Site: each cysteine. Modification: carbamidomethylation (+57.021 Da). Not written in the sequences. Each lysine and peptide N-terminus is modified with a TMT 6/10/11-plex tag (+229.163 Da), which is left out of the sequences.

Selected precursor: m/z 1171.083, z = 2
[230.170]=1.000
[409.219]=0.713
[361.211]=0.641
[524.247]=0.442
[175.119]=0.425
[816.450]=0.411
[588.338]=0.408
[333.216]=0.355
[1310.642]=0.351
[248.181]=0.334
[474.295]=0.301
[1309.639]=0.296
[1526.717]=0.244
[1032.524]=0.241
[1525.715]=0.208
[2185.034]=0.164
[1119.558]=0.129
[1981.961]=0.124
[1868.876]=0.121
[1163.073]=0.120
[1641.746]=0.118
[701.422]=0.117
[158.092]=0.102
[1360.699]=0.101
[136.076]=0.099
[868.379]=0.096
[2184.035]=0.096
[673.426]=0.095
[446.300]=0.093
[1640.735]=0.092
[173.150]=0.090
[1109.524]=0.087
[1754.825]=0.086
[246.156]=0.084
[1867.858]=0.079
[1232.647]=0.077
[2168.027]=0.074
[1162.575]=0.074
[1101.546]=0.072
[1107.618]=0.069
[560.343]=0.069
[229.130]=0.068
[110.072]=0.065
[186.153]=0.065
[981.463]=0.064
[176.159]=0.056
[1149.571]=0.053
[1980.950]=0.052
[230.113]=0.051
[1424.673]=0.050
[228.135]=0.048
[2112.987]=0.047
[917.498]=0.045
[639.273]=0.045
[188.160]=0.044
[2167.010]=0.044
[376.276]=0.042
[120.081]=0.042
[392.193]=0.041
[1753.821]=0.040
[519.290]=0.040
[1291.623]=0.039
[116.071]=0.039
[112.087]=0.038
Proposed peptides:
- MLNLDTDSIQLTQDDYAR | 99%
Mods: only the fixed ones
Formula: C96[13C]4H162N25[15N]O36S
Share of listed intensity explained: 84%
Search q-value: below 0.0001
Interpreted peaks:
[230.170]=1.000 [tag ion]
[409.219]=0.713 [y3]
[361.211]=0.641 [b1]
[524.247]=0.442 [y4]
[175.119]=0.425 [y1]
[816.450]=0.411 [b5]
[588.338]=0.408 [b3]
[333.216]=0.355 [a1]
[1310.642]=0.351 [y11 iso1]
[248.181]=0.334 [unassigned]
[474.295]=0.301 [b2]
[1309.639]=0.296 [y11]
[1526.717]=0.244 [y13 iso1]
[1032.524]=0.241 [b7]
[1525.715]=0.208 [y13]
[2185.034]=0.164 [unassigned]
[1119.558]=0.129 [b8]
[1981.961]=0.124 [unassigned]
[1868.876]=0.121 [y16 iso1]
[1163.073]=0.120 [p-NH3^2 iso1]
[1641.746]=0.118 [y14 iso1]
[701.422]=0.117 [b4]
[158.092]=0.102 [y1-NH3]
[1360.699]=0.101 [b10]
[136.076]=0.099 [imm(Y)]
[868.379]=0.096 [y7]
[2184.035]=0.096 [unassigned]
[673.426]=0.095 [a4]
[446.300]=0.093 [a2]
[1640.735]=0.092 [y14]
[173.150]=0.090 [unassigned]
[1109.524]=0.087 [y9]
[1754.825]=0.086 [unassigned]
[246.156]=0.084 [y2]
[1867.858]=0.079 [y16]
[1232.647]=0.077 [b9]
[2168.027]=0.074 [unassigned]
[1162.575]=0.074 [p-NH3^2]
[1101.546]=0.072 [b8-H2O]
[1107.618]=0.069 [unassigned]
[560.343]=0.069 [a3]
[229.130]=0.068 [y2-NH3]
[110.072]=0.065 [unassigned]
[186.153]=0.065 [unassigned]
[981.463]=0.064 [y8]
[176.159]=0.056 [unassigned]
[1149.571]=0.053 [unassigned]
[1980.950]=0.052 [y17]
[230.113]=0.051 [internal TQ]
[1424.673]=0.050 [y12]
[228.135]=0.048 [internal LN]
[2112.987]=0.047 [unassigned]
[917.498]=0.045 [b6]
[639.273]=0.045 [y5]
[188.160]=0.044 [unassigned]
[2167.010]=0.044 [unassigned]
[376.276]=0.042 [unassigned]
[120.081]=0.042 [unassigned]
[392.193]=0.041 [y3-NH3]
[1753.821]=0.040 [y15]
[519.290]=0.040 [unassigned]
[1291.623]=0.039 [y11-H2O]
[116.071]=0.039 [unassigned]
[112.087]=0.038 [imm(R-NH3)]

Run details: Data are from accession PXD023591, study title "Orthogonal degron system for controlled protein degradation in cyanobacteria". Source organism: Synechococcus elongatus PCC 7942 = FACHB-805. Cleavage enzyme: trypsin.